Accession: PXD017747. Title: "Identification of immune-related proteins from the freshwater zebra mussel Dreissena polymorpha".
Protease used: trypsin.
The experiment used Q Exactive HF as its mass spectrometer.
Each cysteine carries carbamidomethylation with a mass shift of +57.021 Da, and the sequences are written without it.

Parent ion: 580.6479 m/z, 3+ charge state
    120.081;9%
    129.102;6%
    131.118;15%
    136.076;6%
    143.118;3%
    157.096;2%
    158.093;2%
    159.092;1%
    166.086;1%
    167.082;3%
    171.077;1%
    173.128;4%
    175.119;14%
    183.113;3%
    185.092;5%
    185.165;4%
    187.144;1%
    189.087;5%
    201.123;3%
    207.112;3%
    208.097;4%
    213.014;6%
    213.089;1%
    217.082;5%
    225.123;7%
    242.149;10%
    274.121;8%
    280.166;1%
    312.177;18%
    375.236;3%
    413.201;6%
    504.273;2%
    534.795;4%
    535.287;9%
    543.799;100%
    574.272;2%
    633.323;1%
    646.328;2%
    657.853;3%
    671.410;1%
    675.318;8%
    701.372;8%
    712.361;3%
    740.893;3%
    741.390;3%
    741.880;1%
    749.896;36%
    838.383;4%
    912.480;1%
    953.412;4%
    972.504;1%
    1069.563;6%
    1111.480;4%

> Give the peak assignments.
157.10: internal PS-CO
158.09: y1-NH3
167.08: internal PS-H2O
173.13: internal SL-CO
175.12: y1
183.11: internal SL-H2O
185.09: internal PS
201.12: internal SL
213.09: internal DP
225.12: b2-NH3
242.15: b2
375.24: y3
413.20: internal PSLD
504.27: y4
534.80: y9-H2O++
535.29: y9-NH3++
543.80: y9++
633.32: y5
657.85: y11++
701.37: y12++
712.36: internal PSLREE
740.89: y13-H2O++
741.39: y13-NH3++
749.90: y13++
972.50: y8-NH3
1069.56: y9-NH3

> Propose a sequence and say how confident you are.
IQPSLDPSLREELSR (prob. 99%)

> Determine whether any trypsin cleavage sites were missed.
Cleavage did not occur after R10; the total is 1.

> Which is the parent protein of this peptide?
glycogenin glucosyltransferase (DPMN_139756, A0A9D4G6B5), residues 207 to 221.

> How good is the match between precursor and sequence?
Expected m/z 580.6477; deviation +0.3 ppm.

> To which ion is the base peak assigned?
That's y9++ at m/z 543.799, in other words the last 9 residues (PSLREELSR), charge 2+.